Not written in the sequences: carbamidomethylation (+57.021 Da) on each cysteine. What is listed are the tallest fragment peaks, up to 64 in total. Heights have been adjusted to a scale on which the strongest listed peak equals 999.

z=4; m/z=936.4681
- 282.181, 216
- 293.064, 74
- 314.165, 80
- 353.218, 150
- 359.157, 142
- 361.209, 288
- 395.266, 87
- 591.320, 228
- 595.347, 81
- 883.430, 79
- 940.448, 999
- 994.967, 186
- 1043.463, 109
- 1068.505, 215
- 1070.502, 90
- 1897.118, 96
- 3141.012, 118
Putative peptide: IYREIDKVLGQAMVETLETQEEVQGYEMVDVK
Match probability: 0.60
Neutral mass: 3741.843 Da
Fragment ions:
| m/z | ion |
|---|---|
| 359.157 | internal-ETQ |
| 361.209 | y_3 |
| 591.320 | y_5 |
| 883.430 | y_7 |
| 940.448 | y_8 |
| 1068.505 | y_9 |

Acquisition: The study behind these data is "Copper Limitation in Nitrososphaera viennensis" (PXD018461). The sample under study is from Nitrososphaera viennensis EN76. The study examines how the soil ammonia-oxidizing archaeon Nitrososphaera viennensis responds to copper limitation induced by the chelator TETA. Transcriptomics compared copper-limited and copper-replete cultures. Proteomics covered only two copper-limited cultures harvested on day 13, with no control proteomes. Sample details: strain: EN76; material: cells; treatment: copper limitation (TETA chelator); time: 13 days; extract: TRIzol protein extract. Proteolysis was carried out with trypsin. The mass spectrometer was Q Exactive Plus. Peaks come from MaxQuant's processed lists, in which most multiply charged fragments are given as 1+.